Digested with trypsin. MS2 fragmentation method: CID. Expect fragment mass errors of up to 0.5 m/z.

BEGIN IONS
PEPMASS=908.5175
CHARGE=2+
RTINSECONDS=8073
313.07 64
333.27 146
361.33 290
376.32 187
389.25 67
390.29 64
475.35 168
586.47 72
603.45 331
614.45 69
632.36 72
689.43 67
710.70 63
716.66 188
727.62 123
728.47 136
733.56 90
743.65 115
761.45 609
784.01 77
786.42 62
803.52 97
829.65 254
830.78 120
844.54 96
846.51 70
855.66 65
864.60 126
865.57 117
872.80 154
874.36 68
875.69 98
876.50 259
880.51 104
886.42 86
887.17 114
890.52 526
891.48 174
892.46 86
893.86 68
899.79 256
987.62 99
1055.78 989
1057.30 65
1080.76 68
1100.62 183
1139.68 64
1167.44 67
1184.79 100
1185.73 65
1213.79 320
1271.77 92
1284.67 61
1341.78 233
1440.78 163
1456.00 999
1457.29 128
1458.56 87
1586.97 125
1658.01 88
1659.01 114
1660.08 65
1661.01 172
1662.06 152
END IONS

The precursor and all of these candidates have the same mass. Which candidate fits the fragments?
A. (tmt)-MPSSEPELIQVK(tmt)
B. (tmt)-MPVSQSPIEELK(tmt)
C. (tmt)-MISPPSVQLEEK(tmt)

Select A ((tmt)-MPSSEPELIQVK(tmt)). b and y ions matched: 18 for A, 6 for B and 6 for C.

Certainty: firm
Explained peaks: 333.27 a1, 361.33 b1, 376.32 y1, 475.35 y2, 586.47 y3-NH3, 603.45 y3, 614.45 b4-H2O, 632.36 b4, 716.66 y4, 728.47 y11²⁺, 761.45 b5, 829.65 y5, 830.78 y5 13C, 899.79 parent-H2O²⁺, 987.62 b7, 1055.78 y7, 1100.62 b8, 1184.79 y8, 1213.79 b9, 1271.77 y9, 1341.78 b10, 1440.78 b11, 1456.00 y11